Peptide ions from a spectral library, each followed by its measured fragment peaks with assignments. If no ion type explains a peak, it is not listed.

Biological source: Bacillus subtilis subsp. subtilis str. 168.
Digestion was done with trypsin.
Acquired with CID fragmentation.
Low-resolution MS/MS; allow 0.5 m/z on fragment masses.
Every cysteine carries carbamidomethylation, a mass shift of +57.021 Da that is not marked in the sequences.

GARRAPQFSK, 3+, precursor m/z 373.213
    129.0;100 = b2
    147.1;30 = y1
    234.1;23 = y2
    303.7;24 = y5²⁺
    367.3;131 = precursor-H2O³⁺
    442.9;229 = b8²⁺
    477.5;336 = b9-H2O²⁺
    486.4;1000 = b9²⁺
    495.4;930 = y8²⁺
Reliability: very likely, 95%

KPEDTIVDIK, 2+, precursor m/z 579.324
    226.1;38 = b2
    242.2;47 = y2-H2O
    260.2;411 = y2
    470.1;64 = b4
    515.5;235 = y9²⁺
    570.6;607 = precursor-H2O²⁺
    684.4;59 = b6
    688.3;61 = y6
    783.4;63 = b7
    803.4;73 = y7
    880.5;90 = b8-H2O
    881.5;136 = b8-NH3
    882.6;39 = b8-NH3 isotope
    898.5;1000 = b8
    899.5;342 = b8 isotope
    932.6;129 = y8
    933.6;33 = y8 isotope
    1011.7;131 = b9
    1029.6;250 = y9
    1030.6;121 = y9 isotope
Reliability: near certain, 99%

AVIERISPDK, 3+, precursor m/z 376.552
    143.0;61 = a2
    171.0;61 = b2
    422.8;40 = y7²⁺
    479.4;1000 = y8²⁺
Reliability: near certain, 99%

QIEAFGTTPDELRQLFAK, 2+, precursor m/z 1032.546
    425.3;97 = b4-NH3
    561.4;101 = a5
    572.4;83 = b5-NH3
    738.8;169 = y13²⁺
    762.7;80 = y6
    812.3;121 = y14²⁺
    830.5;76 = b8-H2O
    847.7;305 = y15²⁺
    848.5;93 = b8
    875.7;156 = y7
    912.3;171 = y16²⁺
    1004.7;392 = y8
    1005.8;301 = y8 isotope
    1023.9;1000 = precursor-H2O²⁺
    1042.7;75 = b10-H2O
    1216.8;438 = y10
    1217.8;354 = y10 isotope
    1317.8;181 = y11
    1318.9;117 = y11 isotope
    1475.9;207 = y13
    1477.0;180 = y13 isotope
    1683.0;109 = b15-NH3
    1901.2;75 = b17-NH3
Reliability: near certain, 99%